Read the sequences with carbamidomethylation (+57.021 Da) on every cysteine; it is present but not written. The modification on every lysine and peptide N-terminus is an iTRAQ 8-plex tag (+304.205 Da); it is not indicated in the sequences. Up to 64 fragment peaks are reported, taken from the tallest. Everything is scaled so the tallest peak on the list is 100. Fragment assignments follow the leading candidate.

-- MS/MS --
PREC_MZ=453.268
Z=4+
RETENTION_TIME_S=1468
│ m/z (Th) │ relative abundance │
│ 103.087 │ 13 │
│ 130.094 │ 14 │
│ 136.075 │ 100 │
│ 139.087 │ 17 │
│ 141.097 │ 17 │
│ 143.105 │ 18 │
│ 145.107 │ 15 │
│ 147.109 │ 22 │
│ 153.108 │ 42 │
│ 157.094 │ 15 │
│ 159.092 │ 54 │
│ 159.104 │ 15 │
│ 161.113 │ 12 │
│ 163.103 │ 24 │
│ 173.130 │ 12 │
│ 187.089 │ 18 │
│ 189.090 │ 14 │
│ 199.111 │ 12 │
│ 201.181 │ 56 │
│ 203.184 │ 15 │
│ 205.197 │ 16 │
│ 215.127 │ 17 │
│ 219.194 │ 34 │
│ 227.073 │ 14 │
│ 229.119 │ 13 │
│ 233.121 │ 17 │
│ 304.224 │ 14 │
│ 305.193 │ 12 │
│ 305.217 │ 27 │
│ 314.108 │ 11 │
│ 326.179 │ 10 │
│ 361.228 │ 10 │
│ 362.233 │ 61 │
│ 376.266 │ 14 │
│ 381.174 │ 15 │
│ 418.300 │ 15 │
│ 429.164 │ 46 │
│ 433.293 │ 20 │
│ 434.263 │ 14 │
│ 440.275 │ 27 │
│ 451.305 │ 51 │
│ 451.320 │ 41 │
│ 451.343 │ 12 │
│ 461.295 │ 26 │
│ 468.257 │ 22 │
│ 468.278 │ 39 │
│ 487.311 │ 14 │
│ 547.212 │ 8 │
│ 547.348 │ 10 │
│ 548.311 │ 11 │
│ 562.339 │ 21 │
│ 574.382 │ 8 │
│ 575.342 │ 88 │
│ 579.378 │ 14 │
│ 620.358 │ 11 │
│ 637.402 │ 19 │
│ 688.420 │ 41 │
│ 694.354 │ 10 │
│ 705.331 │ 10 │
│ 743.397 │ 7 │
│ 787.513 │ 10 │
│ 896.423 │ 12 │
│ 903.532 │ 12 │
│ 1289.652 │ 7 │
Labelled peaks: whole tag = 305.217 | b1 = 362.233 | a2 = 433.293 | y1 = 451.320 | b2 = 461.295 | a3 = 547.348 | y2-NH3 = 562.339 | b3 = 575.342 | y2 = 579.378 | b4 = 688.420 | b5 = 787.513
Candidates, best first:
1. GVNIVEDSLQK (prob. 0.99)
Elemental formula: C65[13C]14H136N20[15N]2O25; Monoisotopic mass: 1809.0457 Da; Intensity explained: 25%; Neutral mass: 1809.043 Da; Residues the ladder does not order: E6-L9

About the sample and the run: Organism(s): Arachis hypogaea. Protein digestion was performed with trypsin. Analysis was carried out on TripleTOF 5600.